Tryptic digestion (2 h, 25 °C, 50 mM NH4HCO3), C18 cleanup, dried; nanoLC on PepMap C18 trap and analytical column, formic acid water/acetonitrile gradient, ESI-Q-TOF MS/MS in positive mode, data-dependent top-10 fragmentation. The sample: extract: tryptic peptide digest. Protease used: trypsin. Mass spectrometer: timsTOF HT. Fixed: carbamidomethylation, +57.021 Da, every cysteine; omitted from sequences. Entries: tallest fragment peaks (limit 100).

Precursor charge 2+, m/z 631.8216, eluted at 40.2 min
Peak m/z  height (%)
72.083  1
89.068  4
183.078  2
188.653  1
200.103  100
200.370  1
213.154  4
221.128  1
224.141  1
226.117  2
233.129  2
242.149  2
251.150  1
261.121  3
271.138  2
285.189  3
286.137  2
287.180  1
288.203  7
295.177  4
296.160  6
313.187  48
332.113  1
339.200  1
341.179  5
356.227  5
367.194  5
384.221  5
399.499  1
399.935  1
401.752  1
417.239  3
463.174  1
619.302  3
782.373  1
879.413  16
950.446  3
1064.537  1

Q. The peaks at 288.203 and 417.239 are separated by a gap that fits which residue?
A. The gap is 129.036, which matches glutamate (E), residue mass 129.043.

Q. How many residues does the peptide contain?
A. The peptide has 11 residues.

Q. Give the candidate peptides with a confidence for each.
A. AQLAPYSDELR (99%)

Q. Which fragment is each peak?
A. 200.10 = b2, 313.19 = b3, 879.41 = y7, 288.20 = y2, 296.16 = b3-NH3, 356.23 = a4, 384.22 = b4, 367.19 = b4-NH3, 295.18 = b3-H2O, 417.24 = y3, 950.45 = y8, 619.30 = y5, 261.12 = int PY, 285.19 = a3, 183.08 = b2-NH3, 233.13 = int PY-CO, 242.15 = int QL, 782.37 = y6

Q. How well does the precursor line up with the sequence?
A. Using the theoretical m/z of 631.8224, one obtains an error of -1.3 ppm.

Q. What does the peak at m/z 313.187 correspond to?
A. What appears at m/z 313.187 is b3, namely the first 3 residues (AQL), charge 1+.

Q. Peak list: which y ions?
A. y2, y3, y5, y6, y7 and y8.